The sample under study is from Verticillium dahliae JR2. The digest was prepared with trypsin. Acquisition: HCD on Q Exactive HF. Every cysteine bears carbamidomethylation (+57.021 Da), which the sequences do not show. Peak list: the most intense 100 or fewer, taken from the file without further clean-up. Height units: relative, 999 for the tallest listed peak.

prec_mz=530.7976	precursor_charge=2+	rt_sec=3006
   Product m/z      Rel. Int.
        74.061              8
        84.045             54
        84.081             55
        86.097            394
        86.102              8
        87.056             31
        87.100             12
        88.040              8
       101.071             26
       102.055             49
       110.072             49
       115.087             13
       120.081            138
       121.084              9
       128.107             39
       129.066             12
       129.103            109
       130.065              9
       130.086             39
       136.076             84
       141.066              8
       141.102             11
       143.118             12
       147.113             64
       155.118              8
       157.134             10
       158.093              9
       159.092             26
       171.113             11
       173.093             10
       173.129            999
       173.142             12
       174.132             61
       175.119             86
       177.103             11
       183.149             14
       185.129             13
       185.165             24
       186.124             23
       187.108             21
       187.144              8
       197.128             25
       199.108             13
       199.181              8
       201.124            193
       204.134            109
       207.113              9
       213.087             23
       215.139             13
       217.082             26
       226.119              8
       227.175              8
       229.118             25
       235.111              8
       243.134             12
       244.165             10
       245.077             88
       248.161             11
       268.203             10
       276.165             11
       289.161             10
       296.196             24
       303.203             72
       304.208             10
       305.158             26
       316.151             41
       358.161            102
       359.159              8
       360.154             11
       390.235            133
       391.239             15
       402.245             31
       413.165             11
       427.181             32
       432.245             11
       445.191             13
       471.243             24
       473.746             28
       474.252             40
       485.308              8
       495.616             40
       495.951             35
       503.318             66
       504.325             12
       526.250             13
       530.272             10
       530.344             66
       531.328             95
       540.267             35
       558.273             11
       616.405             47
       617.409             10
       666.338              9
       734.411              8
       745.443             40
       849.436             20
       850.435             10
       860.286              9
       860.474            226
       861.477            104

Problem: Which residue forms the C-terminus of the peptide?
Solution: Lysine, written K.

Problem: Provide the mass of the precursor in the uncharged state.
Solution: The neutral mass is 1059.581 Da, from (m/z − 1.00728) × 2.

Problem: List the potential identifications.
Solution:
- SIDELLSVGK (confidence 99%)

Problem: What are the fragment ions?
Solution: 84.045 [imm E-H2O], 84.081 [imm K-NH3], 86.097 [imm L/I], 87.100 [imm L/I 13C], 88.040 [imm D], 102.055 [imm E], 129.103 [y1-H2O], 130.086 [y1-NH3], 147.113 [y1], 173.129 [a2], 174.132 [a2 13C], 186.124 [y2-H2O], 187.108 [y2-NH3], 199.181 [int(LL-CO)], 201.124 [b2], 204.134 [y2], 215.139 [int(EL-CO)], 217.082 [int(DE-CO)], 227.175 [int(LL)], 229.118 [int(ID)], 243.134 [int(EL)], 245.077 [int(DE)], 303.203 [y3], 304.208 [y3 13C], 316.151 [b3], 358.161 [int(IDE)], 390.235 [y4], 391.239 [y4 13C], 427.181 [b4-H2O], 445.191 [b4], 471.243 [int(IDEL)], 485.308 [y5-H2O], 503.318 [y5], 504.325 [y5 13C], 540.267 [b5-H2O], 558.273 [b5], 616.405 [y6], 617.409 [y6 13C], 745.443 [y7], 860.474 [y8], 861.477 [y8 13C]

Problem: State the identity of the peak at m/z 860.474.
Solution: m/z 860.474 is y8: the last 8 residues (DELLSVGK), charge 1+.

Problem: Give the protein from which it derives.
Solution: Dihydroxyacetone kinase (BJF96_g7375, A0AA44WEJ0), residues 173 to 182; the same sequence is also encoded elsewhere (other genes: 1).

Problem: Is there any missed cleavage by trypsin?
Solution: The peptide contains none.